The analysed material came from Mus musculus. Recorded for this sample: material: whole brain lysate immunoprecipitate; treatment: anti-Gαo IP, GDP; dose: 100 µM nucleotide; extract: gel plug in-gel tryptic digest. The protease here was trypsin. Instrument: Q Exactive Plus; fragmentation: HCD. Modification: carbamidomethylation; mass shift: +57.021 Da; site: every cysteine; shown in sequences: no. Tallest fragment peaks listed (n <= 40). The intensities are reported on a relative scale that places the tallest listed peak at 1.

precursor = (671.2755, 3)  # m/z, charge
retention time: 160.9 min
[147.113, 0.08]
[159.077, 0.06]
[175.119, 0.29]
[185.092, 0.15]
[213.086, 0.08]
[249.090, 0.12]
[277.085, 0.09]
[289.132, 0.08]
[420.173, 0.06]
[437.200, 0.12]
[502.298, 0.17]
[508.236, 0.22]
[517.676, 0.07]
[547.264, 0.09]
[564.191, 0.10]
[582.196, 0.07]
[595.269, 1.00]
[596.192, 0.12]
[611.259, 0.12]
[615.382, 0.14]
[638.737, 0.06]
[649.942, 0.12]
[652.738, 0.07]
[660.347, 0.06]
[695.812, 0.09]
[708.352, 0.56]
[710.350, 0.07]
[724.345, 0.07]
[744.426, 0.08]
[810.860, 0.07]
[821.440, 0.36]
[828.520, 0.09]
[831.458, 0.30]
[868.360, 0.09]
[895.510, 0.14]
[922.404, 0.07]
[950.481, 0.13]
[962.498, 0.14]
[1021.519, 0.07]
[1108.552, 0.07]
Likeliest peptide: M[Oxidation]EDTEPFSAELLSAMMR + a calcium ion in place of two protons (+37.947 Da) (site open)
Estimated confidence: probable, 90%
Not ruled out: none in contention
Source protein: Guanine nucleotide-binding protein G(o) subunit alpha (Gnao1, P18872)
Protein positions: 114-130
Precursor neutral mass: 2010.805 Da
Explained peaks: y1 (175.119), y3 (437.200), y4 (508.236), y5 (595.269), y6 (708.352), y7 (821.440), y8 (950.481), y9 (1021.519), y10 (1108.552), y14^2 (810.860), b2 (277.085), y2-NH3 (289.132), y3-NH3 (420.173), b2-CH4SO (213.086), a2 (249.090), precursor-CH4SO^3 (649.942), internal SA (159.077)